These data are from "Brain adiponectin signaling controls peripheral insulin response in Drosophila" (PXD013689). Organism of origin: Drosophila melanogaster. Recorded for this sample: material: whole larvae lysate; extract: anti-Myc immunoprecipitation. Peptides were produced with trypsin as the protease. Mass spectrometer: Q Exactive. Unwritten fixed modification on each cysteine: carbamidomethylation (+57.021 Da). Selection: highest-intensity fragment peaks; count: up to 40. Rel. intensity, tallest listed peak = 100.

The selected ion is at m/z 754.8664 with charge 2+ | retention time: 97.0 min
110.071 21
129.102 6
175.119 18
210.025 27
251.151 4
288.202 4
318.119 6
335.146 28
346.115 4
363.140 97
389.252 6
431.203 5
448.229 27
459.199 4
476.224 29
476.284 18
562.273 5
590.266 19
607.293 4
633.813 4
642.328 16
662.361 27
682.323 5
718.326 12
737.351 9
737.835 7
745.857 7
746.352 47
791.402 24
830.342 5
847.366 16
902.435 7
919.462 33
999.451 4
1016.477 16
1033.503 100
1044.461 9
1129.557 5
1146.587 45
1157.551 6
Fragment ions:
y1	175.119
y2	288.202
y3	389.252
y4	476.284
y5	662.361
y6	791.402
y7	919.462
y8	1033.503
y9	1146.587
y10++	642.328
b3	363.140
b4	476.224
b5	590.266
b6	718.326
b7	847.366
y7-NH3	902.435
y8-NH3	1016.477
y9-NH3	1129.557
y10-NH3++	633.813
b3-NH3	346.115
b4-NH3	459.199
b7-NH3	830.342
a3	335.146
a4	448.229
a5	562.273
prec-H2O++	745.857
prec-NH3++	746.352
internal HL	251.151
imm(H)	110.071
Likeliest peptide: (-17.03)-QNHLNQEWSTLR 0.99
Modifications: cyclisation to pyroglutamate on the N-terminus; Elemental formula: C65H97N21O21; Monoisotopic mass: 1507.7168 Da; Mass error: +1.0 ppm; Bonds covered: 10 of 11; Protein match: Spectrin beta chain (beta-Spec, Q00963); Residues: 927-938; Organism: Drosophila melanogaster; Measured neutral mass: 1507.718 Da; Order not fixed by the main ion series: Q1-N2